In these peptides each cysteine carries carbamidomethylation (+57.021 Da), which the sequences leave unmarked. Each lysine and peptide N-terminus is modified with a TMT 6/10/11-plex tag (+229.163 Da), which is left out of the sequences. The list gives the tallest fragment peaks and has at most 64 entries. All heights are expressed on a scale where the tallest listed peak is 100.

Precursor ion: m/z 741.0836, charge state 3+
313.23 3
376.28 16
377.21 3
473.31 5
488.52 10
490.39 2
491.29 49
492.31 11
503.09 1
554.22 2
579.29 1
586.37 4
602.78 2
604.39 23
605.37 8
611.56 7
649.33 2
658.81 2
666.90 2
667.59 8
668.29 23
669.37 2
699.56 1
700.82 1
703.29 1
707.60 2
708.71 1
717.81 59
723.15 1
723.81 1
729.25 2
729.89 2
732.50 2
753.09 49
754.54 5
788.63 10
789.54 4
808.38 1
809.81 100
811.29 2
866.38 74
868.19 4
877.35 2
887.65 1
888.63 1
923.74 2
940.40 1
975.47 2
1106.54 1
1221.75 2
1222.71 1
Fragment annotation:
m/z 376.28: y_1
m/z 377.21: y_1 M+1
m/z 473.31: y_2-H2O
m/z 488.52: b_7²⁺
m/z 491.29: y_2
m/z 492.31: y_2 M+1
m/z 586.37: y_3-H2O
m/z 604.39: y_3
m/z 605.37: y_3 M+1
m/z 611.56: b_9²⁺
m/z 668.29: b_10²⁺
m/z 717.81: b_11²⁺
m/z 753.09: b_12²⁺
m/z 788.63: y_5
m/z 789.54: y_5 M+1
m/z 809.81: b_13²⁺
m/z 866.38: b_14²⁺
m/z 1106.54: b_8
ID: ATSCINVMDLVAILDK, high, 99%
PTMs: only the fixed ones; Monoisotopic mass: 2220.2264 Da; Mass error: +1.2 ppm; Matched intensity: 88%; Source protein: Uncharacterized protein (PAPYR_8567, A0ABQ8UEI2); Location: 3-18; Order not fixed by the main ion series: A1-V7

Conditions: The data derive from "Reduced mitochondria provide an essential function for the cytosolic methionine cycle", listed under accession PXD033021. Taxon: Paratrimastix pyriformis. Recorded for this sample: material: cells; tmt channels: differential centrifugation subcellular fractions (LOPIT). Peptides were produced with trypsin as the protease. Which instrument and fragmentation? Orbitrap Fusion and CID. The fragment scans are low resolution (about ±0.5 m/z).